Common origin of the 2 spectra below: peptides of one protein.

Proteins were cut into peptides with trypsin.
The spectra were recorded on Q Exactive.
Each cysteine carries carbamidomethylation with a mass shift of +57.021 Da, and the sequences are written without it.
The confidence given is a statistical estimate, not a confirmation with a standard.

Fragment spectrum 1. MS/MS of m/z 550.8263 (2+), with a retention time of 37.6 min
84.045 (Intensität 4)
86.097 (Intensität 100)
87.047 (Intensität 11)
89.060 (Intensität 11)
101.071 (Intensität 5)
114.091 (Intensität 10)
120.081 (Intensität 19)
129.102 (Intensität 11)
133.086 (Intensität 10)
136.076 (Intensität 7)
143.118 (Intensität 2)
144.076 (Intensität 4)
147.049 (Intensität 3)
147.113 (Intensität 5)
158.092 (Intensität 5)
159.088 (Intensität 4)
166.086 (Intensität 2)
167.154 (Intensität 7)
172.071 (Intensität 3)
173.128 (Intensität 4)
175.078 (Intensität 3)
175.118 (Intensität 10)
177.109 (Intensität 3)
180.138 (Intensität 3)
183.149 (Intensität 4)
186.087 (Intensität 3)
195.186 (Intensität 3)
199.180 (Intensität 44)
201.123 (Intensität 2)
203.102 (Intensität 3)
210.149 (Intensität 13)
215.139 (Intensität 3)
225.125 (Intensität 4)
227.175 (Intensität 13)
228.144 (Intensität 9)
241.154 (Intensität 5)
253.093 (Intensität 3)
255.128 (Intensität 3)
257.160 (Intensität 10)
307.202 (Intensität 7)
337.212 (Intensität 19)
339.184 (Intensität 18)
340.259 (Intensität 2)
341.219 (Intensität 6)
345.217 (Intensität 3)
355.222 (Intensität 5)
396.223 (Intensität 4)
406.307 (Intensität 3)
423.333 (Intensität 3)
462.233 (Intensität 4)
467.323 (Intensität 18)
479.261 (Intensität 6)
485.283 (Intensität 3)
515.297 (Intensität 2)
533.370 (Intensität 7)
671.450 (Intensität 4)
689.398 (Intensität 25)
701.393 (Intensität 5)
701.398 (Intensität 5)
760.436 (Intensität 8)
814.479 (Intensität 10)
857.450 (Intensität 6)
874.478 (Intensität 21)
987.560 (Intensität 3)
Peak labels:
- y1+, 147.113
- y4+, 479.261
- y6+, 689.398
- y7+, 760.436
- y8+, 874.478
- y9+, 987.560
- b2+, 227.175
- b3+, 341.219
- y1-H2O+, 129.102
- y4-NH3+, 462.233
- y8-NH3+, 857.450
- a2+, 199.180
- internal-NA-CO, 158.092
- internal-NA, 186.087
- internal-INAP, 396.223
- immonium Q-NH3, 84.045
- immonium L/I, 86.097
- immonium Q, 101.071
- immonium F, 120.081
Hits: {"IINAPLQGFK": 0.99}

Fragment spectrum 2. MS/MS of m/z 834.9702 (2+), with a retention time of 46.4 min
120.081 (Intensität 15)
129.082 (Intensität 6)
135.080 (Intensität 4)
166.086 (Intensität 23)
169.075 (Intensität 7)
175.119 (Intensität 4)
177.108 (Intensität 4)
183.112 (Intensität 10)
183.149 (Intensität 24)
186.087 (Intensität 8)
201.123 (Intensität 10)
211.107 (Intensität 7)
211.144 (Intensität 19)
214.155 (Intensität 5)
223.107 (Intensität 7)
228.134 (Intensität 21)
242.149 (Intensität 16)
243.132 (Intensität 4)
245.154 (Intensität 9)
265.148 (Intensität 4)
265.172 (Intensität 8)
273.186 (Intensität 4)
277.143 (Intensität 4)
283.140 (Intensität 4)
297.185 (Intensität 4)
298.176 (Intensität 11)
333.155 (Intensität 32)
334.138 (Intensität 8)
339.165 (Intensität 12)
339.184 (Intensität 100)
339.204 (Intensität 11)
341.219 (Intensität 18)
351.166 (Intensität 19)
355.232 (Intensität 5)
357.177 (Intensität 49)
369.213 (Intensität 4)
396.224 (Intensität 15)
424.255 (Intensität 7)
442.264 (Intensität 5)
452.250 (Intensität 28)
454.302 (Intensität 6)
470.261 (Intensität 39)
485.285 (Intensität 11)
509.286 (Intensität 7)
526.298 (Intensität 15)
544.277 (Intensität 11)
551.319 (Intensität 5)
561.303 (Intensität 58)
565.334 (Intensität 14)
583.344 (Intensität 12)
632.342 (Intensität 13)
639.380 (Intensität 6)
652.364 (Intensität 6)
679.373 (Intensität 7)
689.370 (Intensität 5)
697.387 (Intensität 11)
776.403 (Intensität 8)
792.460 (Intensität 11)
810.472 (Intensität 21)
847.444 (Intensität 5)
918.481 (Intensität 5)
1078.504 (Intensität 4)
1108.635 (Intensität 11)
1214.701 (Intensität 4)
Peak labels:
- y1+, 166.086
- y2+, 223.107
- y3+, 351.166
- y5+, 561.303
- y6+, 632.342
- b3+, 357.177
- b4+, 470.261
- b5+, 583.344
- b6+, 697.387
- b7+, 810.472
- b10+, 1108.635
- y3-H2O+, 333.155
- y3-NH3+, 334.138
- y5-NH3+, 544.277
- b2-H2O+, 211.107
- b3-H2O+, 339.165
- b4-H2O+, 452.250
- b5-H2O+, 565.334
- b6-H2O+, 679.373
- b7-H2O+, 792.460
- a2+, 201.123
- a4+, 442.264
- internal-PL-CO, 183.149
- internal-NA, 186.087
- internal-PL, 211.144
- internal-QL-CO, 214.155
- internal-VQ, 228.134
- internal-QL, 242.149
- internal-NAP, 283.140
- internal-PLQ, 339.204
- internal-VQL, 341.219
- internal-QLI, 355.232
- internal-INAP, 396.224
- internal-VQLI, 454.302
- immonium F, 120.081
Hits: {"EVQLINIINAPLQGF": 0.99}

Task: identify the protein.
Uncharacterized protein (LOC112291799, A0A2K1JIX3, Physcomitrium patens).

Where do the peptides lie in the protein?
EVQLINIINAPLQGF (219-233), IINAPLQGFK (225-234).

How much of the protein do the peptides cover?
3%, that is 16 of 543 residues.